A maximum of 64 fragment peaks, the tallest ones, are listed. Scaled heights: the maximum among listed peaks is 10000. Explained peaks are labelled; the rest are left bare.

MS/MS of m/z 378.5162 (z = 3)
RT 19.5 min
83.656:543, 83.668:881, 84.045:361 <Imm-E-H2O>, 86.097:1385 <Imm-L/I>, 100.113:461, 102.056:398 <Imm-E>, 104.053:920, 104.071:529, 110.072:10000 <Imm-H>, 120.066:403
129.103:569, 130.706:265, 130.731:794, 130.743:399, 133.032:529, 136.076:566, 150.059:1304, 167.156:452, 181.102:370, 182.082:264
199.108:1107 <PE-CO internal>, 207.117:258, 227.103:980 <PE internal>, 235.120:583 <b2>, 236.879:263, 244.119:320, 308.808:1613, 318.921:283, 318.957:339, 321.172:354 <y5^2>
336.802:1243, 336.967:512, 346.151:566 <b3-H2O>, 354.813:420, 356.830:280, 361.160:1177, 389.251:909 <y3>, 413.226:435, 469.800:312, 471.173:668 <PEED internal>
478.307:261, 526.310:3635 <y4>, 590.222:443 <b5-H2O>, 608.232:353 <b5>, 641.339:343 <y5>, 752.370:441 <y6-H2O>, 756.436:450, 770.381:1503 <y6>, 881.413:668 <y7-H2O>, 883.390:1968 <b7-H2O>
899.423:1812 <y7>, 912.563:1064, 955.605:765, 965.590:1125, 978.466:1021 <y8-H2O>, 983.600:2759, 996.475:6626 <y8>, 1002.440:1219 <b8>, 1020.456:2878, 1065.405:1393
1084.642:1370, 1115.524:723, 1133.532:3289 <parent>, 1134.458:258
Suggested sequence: HPEEDHRTI - secure
Mods: none | Elemental formula: C47H72N16O17 | Error: +0.6 ppm | Cleavages seen: 7 of 8 | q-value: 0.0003 | From protein: Inactive tyrosine-protein kinase PRAG1 (PRAG1, Q86YV5) | Position in protein: 480-488 | Species: Homo sapiens | Measured neutral mass: 1132.527 Da | Order not shown by the fragments: R7-T8

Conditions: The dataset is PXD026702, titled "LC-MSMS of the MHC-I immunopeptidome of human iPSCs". organism=Homo sapiens. Peptides analyzed as is, no protease digest. Recorded on Q Exactive HF.